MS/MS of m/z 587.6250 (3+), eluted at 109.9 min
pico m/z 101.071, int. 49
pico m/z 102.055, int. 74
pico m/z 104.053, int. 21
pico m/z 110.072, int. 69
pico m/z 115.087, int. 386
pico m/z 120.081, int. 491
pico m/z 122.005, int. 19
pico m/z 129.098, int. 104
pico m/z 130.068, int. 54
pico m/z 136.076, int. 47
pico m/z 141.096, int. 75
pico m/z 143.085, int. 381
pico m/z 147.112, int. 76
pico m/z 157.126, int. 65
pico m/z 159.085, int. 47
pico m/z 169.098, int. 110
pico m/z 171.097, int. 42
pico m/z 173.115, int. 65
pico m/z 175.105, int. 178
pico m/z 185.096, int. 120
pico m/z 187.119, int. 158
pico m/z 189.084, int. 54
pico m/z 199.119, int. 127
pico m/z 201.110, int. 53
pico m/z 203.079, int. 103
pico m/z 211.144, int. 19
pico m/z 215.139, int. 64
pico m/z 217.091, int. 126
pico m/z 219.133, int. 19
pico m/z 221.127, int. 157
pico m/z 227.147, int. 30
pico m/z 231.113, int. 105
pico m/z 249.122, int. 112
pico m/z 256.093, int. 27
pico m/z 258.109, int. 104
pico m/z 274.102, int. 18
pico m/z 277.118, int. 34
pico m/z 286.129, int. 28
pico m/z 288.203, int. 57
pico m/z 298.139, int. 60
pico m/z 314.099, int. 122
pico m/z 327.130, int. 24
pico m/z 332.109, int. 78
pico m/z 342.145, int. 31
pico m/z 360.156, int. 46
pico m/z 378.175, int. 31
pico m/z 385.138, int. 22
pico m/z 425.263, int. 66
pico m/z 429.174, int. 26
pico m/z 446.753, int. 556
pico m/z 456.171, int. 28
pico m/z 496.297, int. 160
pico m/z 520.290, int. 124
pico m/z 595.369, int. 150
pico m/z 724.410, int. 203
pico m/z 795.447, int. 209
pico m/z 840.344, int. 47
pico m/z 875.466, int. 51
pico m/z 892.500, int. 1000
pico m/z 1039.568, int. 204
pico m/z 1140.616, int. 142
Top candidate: AADSEFTFPAEVAHLR
Confidence: 99%
Chemical formula: C79H117N21O25; Error: +0.1 ppm; Intensity explained: 68%; Backbone bonds with an ion: 10 of 15; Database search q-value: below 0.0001; Species: Gallus gallus; Measured neutral mass: 1759.853 Da; Order taken from the database: A1-D3, S4-F6, L15-R16
Fragment assignments:
* 892.500 = y8
* 446.753 = y8++
* 120.081 = imm(F)
* 115.087 = a2
* 795.447 = y7
* 1039.568 = y9
* 724.410 = y6
* 496.297 = y4
* 221.127 = int FT-CO
* 595.369 = y5
* 1140.616 = y10
* 520.290 = y9++
* 314.099 = int DSE-H2O
* 249.122 = int FT
* 169.098 = int PA
* 231.113 = int FT-H2O
* 258.109 = b3
* 332.109 = int DSE
* 102.055 = imm(E)
* 110.072 = imm(H)
* 425.263 = y3
* 298.139 = int PAE
* 288.203 = y2
* 875.466 = y8-NH3
* 277.118 = int EF
* 456.171 = b5-H2O
* 256.093 = int ADS-H2O
* 327.130 = b4-H2O
* 274.102 = int ADS

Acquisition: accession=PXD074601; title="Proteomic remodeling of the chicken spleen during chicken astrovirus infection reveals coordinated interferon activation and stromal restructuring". Species sampled: Gallus gallus. The sample: strain: specific-pathogen-free White Leghorn; material: spleen; time: 4 days post-infection. Enzyme: trypsin. The instrument in this experiment was Q Exactive.